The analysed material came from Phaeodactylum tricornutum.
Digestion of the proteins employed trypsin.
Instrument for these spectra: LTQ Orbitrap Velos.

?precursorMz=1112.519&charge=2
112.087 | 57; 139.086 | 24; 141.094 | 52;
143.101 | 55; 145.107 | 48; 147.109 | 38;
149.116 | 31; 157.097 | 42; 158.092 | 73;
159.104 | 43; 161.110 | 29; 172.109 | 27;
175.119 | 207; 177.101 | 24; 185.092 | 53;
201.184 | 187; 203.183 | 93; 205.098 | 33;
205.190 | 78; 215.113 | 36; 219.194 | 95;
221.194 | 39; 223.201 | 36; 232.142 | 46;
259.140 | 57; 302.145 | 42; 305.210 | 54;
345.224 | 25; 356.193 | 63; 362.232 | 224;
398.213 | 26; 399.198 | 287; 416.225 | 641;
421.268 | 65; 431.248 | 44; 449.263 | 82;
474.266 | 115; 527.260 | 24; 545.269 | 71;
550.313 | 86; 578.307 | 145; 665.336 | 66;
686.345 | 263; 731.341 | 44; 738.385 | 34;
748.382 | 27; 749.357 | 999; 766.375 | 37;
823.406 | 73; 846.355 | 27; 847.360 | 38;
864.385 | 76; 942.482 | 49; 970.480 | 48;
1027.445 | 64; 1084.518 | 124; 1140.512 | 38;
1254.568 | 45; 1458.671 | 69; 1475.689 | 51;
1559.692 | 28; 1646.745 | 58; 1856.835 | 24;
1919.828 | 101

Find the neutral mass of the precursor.
2223.023 Da [(m/z − 1.00728) × 2].

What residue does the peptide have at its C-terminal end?
Arginine (R).

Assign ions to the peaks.
ion	m/z
y1 +R	175.119
y2 +G	232.142
y4 +PS	416.225
y5 +E	545.269
y7 +GF	749.357
y8 +D	864.385
y9 +Y	1027.445
y10 +L	1140.512
y11 +N	1254.568
y13 +GF	1458.671
y14 +T	1559.692
y15 +S	1646.745
b1 +(+304.21)-G	362.232
b2 +S	449.263
b3 +E	578.307
b4 +S	665.336
b5 +T	766.375
b6 +G	823.406
b7 +F	970.480
b8 +N	1084.518
b11 +LYD	1475.689
y1-NH3	158.092
y2-NH3	215.113
y3-NH3	302.145
y4-H2O	398.213
y4-NH3	399.198
y5-H2O	527.260
y7-H2O	731.341
y8-NH3	847.360
b2-H2O	431.248
b5-H2O	748.382
a2	421.268
a3	550.313
a7	942.482
int(PS-CO)	157.097
int(GF-CO)	177.101
int(PS)	185.092
int(GF)	205.098
imm. R-NH3	112.087
tag ion	305.210

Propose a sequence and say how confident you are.
(+304.21)-GSESTGFNLYDGFEPSGR (99%)